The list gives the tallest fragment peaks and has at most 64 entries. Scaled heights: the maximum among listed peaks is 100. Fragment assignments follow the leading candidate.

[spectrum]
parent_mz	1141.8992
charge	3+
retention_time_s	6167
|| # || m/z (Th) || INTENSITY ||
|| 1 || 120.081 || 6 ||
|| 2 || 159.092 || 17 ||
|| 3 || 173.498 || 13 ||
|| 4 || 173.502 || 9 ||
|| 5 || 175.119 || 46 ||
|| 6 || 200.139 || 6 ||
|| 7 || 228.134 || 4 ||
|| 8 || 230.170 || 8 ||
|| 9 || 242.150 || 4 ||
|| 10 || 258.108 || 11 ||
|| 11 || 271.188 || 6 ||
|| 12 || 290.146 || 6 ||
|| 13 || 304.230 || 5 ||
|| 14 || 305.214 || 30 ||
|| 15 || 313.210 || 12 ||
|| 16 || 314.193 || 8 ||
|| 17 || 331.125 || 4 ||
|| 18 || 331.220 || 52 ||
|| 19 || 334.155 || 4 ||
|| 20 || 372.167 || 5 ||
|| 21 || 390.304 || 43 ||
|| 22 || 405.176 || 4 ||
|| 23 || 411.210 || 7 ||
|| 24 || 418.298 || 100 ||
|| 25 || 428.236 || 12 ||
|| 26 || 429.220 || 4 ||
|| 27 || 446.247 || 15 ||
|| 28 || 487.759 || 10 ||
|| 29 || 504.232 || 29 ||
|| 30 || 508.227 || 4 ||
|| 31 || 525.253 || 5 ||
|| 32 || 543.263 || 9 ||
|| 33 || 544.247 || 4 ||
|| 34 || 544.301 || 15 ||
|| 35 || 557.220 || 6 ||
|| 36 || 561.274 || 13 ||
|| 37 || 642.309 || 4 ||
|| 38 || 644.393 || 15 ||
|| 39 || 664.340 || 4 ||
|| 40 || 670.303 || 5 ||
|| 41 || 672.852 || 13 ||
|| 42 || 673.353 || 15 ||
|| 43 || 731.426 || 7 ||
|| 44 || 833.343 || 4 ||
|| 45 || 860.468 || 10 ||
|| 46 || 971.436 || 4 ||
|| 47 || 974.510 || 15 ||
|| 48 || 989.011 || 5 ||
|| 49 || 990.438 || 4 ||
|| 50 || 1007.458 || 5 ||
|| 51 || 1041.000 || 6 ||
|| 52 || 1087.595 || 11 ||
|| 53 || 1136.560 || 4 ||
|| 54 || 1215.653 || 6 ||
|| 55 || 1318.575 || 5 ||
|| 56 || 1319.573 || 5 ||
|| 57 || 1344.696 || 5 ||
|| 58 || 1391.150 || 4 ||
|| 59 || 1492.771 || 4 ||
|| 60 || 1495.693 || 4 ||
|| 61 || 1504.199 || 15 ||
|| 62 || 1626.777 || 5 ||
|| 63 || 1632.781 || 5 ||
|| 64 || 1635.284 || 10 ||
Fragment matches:
- y1, 175.12
- y2, 331.22
- y3, 446.25
- y4, 561.27
- y8, 1007.46
- y8++, 504.23
- b1, 418.30
- b3, 644.39
- b4, 731.43
- b5, 860.47
- b6, 974.51
- b7, 1087.60
- b8, 1215.65
- b9, 1344.70
- y2-H2O, 313.21
- y2-NH3, 314.19
- y3-H2O, 428.24
- y3-NH3, 429.22
- y4-H2O, 543.26
- y4-NH3, 544.25
- y8-NH3, 990.44
- y12-NH3, 1318.58
- a1, 390.30
- int(NL-CO), 200.14
- int(NL), 228.13
- int(LQ), 242.15
- int(QE), 258.11
- int(SEN), 331.13
- int(FW), 334.16
- int(WAN), 372.17
- int(QEF), 405.18
- int(PESEN), 557.22
- int(PESENL), 670.30
- F immonium, 120.08
- W immonium, 159.09
- whole tag, 305.21
- y12-NH3 M+1, 1319.57
Sequence: (tmtpro)-LPESENLQEFWANLIGGVDMVTDDDRR (prob. 99%)
Elemental formula: C142[13C]7H232N38[15N]2O50S
Calculated monoisotopic mass: 3422.6737 Da
Bond coverage: 13 of 26
Protein match: Fatty acid synthase (Fasn, P12785)
Species: Rattus norvegicus
Observed mass: 3422.676 Da
Order not fixed by the main ion series: P2-E3, F10-D19, M20-D23

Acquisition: The sample derives from Rattus norvegicus. Protease used: trypsin. Mass spectrometer: Orbitrap Fusion. Fragmentation method: HCD.